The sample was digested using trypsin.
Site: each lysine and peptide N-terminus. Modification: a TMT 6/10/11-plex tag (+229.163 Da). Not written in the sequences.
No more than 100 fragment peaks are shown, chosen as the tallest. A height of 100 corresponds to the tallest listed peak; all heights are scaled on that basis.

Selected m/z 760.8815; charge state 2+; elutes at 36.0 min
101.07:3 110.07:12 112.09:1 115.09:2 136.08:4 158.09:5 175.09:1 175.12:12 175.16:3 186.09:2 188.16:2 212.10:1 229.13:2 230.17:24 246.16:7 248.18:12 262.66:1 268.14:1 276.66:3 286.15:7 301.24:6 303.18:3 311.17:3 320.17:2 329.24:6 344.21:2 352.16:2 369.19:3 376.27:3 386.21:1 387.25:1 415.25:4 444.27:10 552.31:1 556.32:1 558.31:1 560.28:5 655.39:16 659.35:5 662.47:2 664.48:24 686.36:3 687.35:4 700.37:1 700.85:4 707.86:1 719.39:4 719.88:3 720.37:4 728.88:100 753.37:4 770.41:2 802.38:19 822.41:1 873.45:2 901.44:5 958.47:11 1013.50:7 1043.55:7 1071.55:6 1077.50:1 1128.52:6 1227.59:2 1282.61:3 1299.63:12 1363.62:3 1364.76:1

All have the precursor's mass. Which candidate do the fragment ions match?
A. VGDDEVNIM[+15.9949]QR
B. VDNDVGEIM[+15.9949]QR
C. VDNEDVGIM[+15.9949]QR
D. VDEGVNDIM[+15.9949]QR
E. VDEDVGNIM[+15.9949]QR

Option C, VDNEDVGIM[+15.9949]QR. Matched b and y ion counts: 5 for A, 8 for B, 12 for C, 7 for D and 7 for E.

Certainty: almost certain, 99%
Assignments: [(728.88, "precursor-CH4SO^2+"), (230.17, "tag ion"), (802.38, "b(5)"), (655.39, "y(6)-CH4SO"), (175.12, "y(1)"), (958.47, "b(7)"), (444.27, "b(2)"), (1043.55, "a(8)"), (286.15, "y(2)-NH3"), (1013.50, "y(9)-CH4SO"), (329.24, "b(1)"), (1071.55, "b(8)"), (301.24, "a(1)"), (1128.52, "y(10)-CH4SO"), (901.44, "b(6)"), (158.09, "y(1)-NH3"), (719.39, "y(6)"), (687.35, "b(4)"), (303.18, "y(2)"), (101.07, "immonium Q"), (873.45, "a(6)"), (770.41, "y(7)-CH4SO"), (112.09, "immonium R-NH3"), (556.32, "y(5)-CH4SO"), (558.31, "b(3)"), (1077.50, "y(9)"), (386.21, "y(3)-CH4SO")]